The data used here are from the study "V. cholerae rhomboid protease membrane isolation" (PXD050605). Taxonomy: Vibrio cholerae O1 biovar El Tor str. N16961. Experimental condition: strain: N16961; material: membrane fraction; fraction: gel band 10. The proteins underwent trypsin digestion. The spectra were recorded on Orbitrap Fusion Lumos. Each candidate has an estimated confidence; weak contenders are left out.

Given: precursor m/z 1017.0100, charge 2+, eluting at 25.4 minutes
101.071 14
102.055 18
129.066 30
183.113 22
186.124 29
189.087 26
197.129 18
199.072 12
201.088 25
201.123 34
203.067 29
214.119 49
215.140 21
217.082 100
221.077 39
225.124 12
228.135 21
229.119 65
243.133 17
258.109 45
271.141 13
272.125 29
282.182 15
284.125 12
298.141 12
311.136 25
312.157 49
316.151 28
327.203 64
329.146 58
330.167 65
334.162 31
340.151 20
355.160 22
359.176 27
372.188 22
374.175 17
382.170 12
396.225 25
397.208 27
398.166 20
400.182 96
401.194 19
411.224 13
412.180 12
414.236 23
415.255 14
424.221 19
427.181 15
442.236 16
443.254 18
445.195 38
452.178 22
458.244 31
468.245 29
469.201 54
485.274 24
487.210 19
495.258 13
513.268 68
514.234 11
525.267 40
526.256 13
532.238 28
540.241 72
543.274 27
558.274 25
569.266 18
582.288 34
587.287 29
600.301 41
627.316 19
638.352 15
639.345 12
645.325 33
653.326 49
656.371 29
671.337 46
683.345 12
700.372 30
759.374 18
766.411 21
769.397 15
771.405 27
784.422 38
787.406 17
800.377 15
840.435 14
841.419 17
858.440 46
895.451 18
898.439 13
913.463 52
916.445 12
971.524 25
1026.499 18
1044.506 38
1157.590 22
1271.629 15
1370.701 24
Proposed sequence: GAEAALSALEMINVLSEIDS [confident, 99%]
Modifications: none
Molecular formula: C86H145N21O33S
Monoisotopic mass: 2032.0034 Da
Cleavages seen: 15 of 19
Protein: 6,7-dimethyl-8-ribityllumazine synthase (ribH, Q9KPU4)
Precursor neutral mass: 2032.005 Da
Order not fixed by the main ion series: G1-A2, L15-E17, D19-S20
Fragment ions:
y2: 221.077
y3: 334.162
b2: 129.066
b3: 258.109
b4: 329.146
b5: 400.182
b6: 513.268
b7: 600.301
b8: 671.337
b9: 784.422
b10: 913.463
b11: 1044.506
b12: 1157.590
b13: 1271.629
b14: 1370.701
y2-H2O: 203.067
y3-H2O: 316.151
y4-H2O: 445.195
b4-H2O: 311.136
b5-H2O: 382.170
b6-H2O: 495.258
b7-H2O: 582.288
b8-H2O: 653.326
b9-H2O: 766.411
b10-H2O: 895.451
b11-H2O: 1026.499
a2: 101.071
a5: 372.188
a6: 485.274
AEA internal: 272.125
LSE-H2O internal: 312.157
INV internal: 327.203
LSE internal: 330.167
MIN internal: 359.176
LEM internal: 374.175
NVLS internal: 414.236
LSEI internal: 443.254
MINV internal: 458.244
imm. E: 102.055